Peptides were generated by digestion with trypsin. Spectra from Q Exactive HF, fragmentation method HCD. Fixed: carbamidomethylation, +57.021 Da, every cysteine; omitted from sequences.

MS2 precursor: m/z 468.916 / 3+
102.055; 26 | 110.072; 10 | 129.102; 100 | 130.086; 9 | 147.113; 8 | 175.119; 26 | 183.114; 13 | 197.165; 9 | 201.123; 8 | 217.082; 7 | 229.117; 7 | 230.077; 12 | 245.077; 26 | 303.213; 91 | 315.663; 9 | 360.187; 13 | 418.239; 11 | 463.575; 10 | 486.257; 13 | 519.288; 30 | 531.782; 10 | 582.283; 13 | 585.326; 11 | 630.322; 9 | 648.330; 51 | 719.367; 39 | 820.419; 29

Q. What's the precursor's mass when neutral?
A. Applying (m/z − 1.00728) × 3 yields 1403.726 Da.

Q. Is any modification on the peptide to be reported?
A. No.

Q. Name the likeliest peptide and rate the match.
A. KIDEVTAETDKR [almost certain, 99%]

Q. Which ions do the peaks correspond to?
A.
- imm E, 102.055
- y1, 175.119
- int(VT-H2O), 183.114
- int(VT), 201.123
- int(TD), 217.082
- int(ID), 229.117
- int(DE), 245.077
- y2, 303.213
- y5-H2O²⁺, 315.663
- y6²⁺, 360.187
- y3, 418.239
- b4, 486.257
- y4, 519.288
- y10²⁺, 582.283
- b5, 585.326
- y5-H2O, 630.322
- y5, 648.330
- y6, 719.367
- y7, 820.419

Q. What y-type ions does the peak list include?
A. y1, y2, y3, y4, y5, y6, y7 and y10.

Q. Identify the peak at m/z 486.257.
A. Assignment for m/z 486.257: b4, i.e. the first 4 residues (KIDE), charge 1+.

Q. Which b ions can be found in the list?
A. b4 and b5.